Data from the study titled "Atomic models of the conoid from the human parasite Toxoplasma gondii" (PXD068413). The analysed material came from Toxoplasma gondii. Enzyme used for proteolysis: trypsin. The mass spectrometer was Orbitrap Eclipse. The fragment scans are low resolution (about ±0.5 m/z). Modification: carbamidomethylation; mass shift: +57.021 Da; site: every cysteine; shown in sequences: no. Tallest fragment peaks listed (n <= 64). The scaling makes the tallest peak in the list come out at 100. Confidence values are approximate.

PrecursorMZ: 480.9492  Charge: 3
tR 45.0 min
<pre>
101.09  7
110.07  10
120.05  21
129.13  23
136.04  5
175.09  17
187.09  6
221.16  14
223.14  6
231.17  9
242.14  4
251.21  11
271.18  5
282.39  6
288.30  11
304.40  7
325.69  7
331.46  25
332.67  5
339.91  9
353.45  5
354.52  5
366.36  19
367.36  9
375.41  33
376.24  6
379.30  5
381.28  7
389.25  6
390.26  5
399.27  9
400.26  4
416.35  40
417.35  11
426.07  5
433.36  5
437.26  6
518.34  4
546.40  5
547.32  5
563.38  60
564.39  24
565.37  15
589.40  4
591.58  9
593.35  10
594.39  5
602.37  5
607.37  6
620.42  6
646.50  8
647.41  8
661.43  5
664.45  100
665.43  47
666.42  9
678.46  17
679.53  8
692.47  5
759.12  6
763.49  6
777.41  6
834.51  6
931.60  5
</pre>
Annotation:
ion	m/z
y1	175.09
y2	288.30
y3	416.35
y4	563.38
y5	664.45
y6	763.49
y7	834.51
b3	379.30
b5	607.37
b6	678.46
b6^2	339.91
b7^2	389.25
y3-17	399.27
y4-17	546.40
y5-18	646.50
y8-18	931.60
y10-18^2	591.58
b5-18	589.40
b6-17	661.43
imm. H	110.07
imm. F	120.05
y3 M+1	417.35
y4 M+1	564.39
y5 M+1	665.43
b6 M+1	679.53
Assignment: IKHLDAVTFQLR (prob. 99%)
Modified residues: none
Chemical formula: C66H109N19O17
Bond coverage: 8 of 11
Source protein: Uncharacterized protein (TGME49_258090, S8GBZ2)
Residues: 604-615
Protein's organism: Toxoplasma gondii
Observed mass: 1439.826 Da
Residues whose order the peaks leave open: I1-H3, L4-D5